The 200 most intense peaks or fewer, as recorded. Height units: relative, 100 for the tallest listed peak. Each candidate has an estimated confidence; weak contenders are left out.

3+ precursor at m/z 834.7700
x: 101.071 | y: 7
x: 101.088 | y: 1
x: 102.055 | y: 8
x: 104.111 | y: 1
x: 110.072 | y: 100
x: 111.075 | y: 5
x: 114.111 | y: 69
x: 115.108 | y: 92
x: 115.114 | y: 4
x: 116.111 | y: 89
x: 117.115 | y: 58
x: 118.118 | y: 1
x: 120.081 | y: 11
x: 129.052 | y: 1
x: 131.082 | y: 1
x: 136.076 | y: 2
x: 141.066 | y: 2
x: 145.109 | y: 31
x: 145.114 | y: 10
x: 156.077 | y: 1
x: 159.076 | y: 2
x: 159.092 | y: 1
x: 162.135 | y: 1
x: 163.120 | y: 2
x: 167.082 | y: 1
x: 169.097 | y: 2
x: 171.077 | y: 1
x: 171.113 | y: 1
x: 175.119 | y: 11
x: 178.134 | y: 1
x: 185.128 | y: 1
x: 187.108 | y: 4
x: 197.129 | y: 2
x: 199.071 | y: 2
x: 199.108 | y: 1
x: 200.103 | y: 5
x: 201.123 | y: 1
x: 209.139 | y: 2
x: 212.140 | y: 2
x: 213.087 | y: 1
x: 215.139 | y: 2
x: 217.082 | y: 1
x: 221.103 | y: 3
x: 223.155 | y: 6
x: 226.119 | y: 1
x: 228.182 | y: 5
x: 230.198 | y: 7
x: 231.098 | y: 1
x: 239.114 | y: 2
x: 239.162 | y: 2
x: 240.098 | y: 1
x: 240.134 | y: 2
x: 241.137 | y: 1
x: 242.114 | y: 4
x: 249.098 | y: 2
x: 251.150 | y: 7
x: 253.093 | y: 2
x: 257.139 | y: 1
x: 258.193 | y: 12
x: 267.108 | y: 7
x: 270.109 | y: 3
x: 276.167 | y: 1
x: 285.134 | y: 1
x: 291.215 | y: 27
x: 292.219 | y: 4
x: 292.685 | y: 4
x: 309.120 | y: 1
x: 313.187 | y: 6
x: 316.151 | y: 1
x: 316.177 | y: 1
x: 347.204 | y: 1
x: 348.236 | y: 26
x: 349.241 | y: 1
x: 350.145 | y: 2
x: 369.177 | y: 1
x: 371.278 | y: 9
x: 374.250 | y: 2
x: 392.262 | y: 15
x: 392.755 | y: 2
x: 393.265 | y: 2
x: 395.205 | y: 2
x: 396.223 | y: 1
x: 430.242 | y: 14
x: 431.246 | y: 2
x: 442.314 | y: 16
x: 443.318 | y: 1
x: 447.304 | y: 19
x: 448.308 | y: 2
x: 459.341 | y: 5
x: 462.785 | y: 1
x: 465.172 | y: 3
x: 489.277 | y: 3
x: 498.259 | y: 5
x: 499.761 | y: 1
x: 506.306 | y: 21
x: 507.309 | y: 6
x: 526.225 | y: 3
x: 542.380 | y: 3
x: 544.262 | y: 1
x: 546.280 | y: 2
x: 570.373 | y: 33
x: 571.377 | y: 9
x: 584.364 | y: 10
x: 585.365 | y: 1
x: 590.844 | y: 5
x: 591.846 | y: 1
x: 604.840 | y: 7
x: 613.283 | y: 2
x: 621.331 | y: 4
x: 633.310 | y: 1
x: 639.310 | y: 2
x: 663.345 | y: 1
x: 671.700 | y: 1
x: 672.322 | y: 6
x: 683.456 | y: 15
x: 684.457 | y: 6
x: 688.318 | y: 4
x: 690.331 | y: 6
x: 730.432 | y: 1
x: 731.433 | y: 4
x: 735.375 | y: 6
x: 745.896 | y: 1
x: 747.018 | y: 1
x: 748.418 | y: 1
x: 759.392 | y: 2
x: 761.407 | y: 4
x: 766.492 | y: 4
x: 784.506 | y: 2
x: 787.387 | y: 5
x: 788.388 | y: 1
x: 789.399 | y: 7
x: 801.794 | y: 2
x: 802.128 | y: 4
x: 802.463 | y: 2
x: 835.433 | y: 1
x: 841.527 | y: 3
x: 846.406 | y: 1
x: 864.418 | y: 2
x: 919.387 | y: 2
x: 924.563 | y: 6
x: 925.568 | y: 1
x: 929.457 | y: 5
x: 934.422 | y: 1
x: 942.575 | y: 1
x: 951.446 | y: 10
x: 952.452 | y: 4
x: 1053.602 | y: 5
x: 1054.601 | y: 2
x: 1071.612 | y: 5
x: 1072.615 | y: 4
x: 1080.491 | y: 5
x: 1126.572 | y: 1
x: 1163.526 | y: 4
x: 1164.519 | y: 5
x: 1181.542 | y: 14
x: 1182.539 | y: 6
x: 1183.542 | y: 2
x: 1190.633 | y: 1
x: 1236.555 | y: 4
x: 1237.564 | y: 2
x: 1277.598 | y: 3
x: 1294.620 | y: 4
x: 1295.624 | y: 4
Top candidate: [iTRAQ4plex]-ILAQITGTEHLTESENDNTK[iTRAQ4plex]
Confidence: 0.99
Alternative assignments: none in contention
Calculated monoisotopic mass: 2501.2853 Da
Share of listed intensity explained: 74%
Protein's organism: Mus musculus
Precursor neutral mass: 2501.288 Da
Stretches of unproven order: none
Fragment assignments: imm. Q (101.07), imm. E (102.06), imm. H (110.07), imm. H M+1 (111.08), reporter (114.11), reporter (115.11), reporter (115.11), reporter (116.11), reporter (117.12), reporter M+1 (118.12), internal TG-CO (131.08), internal TG-H2O (141.07), tag ion (145.11), internal TG (159.08), internal LA (185.13), internal IT-H2O (197.13), internal ES-H2O (199.07), internal AQ (200.10), internal TE-H2O (213.09), internal IT (215.14), internal ES (217.08), internal HL-CO (223.16), a1 (230.20), internal TE (231.10), internal EH-CO (239.11), internal EH-H2O (249.10), internal HL (251.15), b1 (258.19), internal EH (267.11), y1 (291.22), y1 M+1 (292.22), internal LAQ (313.19), b2 (371.28), y2-H2O (374.25), y2 (392.26), y2 M+1 (393.27), b3 (442.31), b3 M+1 (443.32), y3-NH3 (489.28), y3 (506.31), y3 M+1 (507.31), a4 (542.38), b4 (570.37), b4 M+1 (571.38), b10²⁺ (604.84), y4 (621.33), b5 (683.46), b5 M+1 (684.46), y5 (735.38), b6-H2O (766.49), b6 (784.51), b7 (841.53), y6-H2O (846.41), y6 (864.42), b8-H2O (924.56), b8-H2O M+1 (925.57), y7-NH3 (934.42), b8 (942.58), y7 (951.45), y7 M+1 (952.45), b9-H2O (1053.60), b9-H2O M+1 (1054.60), b9 (1071.61), b9 M+1 (1072.62), y8 (1080.49), y9-H2O (1163.53), y9-NH3 (1164.52), y9 (1181.54), y9 M+1 (1182.54), y9 M+2 (1183.54), y10-NH3 (1277.60), y10 (1294.62), y10 M+1 (1295.62)

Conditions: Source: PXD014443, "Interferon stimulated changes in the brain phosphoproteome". The sample derives from Mus musculus. Conditions of this sample: material: primary astrocytes; extract: singly phosphorylated peptides; fraction: 2. Peptides were generated by digestion with trypsin. The experiment used Q Exactive as its mass spectrometer.